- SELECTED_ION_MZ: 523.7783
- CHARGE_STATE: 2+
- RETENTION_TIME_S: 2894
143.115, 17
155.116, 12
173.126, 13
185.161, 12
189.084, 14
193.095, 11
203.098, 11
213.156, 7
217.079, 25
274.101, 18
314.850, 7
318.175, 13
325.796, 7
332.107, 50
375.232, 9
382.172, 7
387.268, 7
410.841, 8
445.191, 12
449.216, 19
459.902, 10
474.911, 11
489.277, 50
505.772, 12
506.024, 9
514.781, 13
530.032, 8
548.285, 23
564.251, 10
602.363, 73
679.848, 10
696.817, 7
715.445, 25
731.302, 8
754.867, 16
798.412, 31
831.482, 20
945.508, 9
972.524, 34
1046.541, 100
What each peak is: 375.232 [y3 +TVR] | 489.277 [y4 +N] | 602.363 [y5 +L] | 715.445 [y6 +L] | 945.508 [y8 +DD] | 217.079 [b2 +TD] | 332.107 [b3 +D] | 445.191 [b4 +L] | 189.084 [a2] | 514.781 [prec-H2O++] | 1046.541 [prec]
Sequence: TDDLLNTVR
Est. probability: 0.99
Mods: none | Chemical formula: C43H75N13O17 | Theoretical neutral mass: 1045.5404 Da | Backbone bonds with an ion: 6 of 8 | From protein: Uncharacterized protein (CPM_0926, A0A1N5UGB1) | Location: 136-144 | Order not shown by the fragments: T7-R9

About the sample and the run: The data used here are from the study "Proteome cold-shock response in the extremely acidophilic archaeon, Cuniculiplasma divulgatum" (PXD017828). In terms of species, the sample is from Cuniculiplasma divulgatum. Sample details: strain: S5 (JCM 30642T); material: cells; medium: modified DSMZ medium 88. The protease used was trypsin.